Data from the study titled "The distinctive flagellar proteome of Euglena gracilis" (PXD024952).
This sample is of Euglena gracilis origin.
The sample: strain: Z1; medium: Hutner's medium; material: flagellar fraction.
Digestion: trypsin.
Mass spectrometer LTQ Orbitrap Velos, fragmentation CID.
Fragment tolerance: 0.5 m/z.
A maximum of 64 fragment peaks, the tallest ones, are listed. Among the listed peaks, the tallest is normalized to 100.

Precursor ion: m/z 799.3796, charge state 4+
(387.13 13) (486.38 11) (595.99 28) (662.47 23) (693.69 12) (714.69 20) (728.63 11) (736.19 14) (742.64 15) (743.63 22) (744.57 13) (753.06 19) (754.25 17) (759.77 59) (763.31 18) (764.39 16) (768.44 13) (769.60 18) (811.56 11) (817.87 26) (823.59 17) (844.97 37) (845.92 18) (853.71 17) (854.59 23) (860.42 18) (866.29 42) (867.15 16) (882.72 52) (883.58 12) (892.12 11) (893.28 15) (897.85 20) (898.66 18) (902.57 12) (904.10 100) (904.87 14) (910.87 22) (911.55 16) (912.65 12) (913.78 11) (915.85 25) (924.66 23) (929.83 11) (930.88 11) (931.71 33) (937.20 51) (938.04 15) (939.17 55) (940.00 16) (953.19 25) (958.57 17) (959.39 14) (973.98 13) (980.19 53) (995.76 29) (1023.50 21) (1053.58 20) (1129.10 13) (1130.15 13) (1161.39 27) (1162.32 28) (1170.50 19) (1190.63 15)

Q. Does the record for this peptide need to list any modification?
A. Yes. Reportable: carbamidomethylation on C1, oxidation on M6, oxidation on M10 and carbamidomethylation on C16.

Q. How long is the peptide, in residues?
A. 28 residues.

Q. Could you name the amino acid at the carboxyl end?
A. Lysine, written K.

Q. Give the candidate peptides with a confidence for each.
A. C[Carbamidomethyl]PEVLM[Oxidation]KPSM[Oxidation]IGLEAC[Carbamidomethyl]GVHETTFNSINK - confident, 98%

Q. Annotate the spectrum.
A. 387.13 [b3], 486.38 [b8^2 or b4], 595.99 [y10^2], 823.59 [y7], 844.97 [b15^2], 866.29 [y23^3], 904.10 [y24^3], 937.20 [y25^3], 939.17 [y17^2], 980.19 [y26^3], 995.76 [y18^2], 1053.58 [y9], 1161.39 [y21^2], 1190.63 [y10]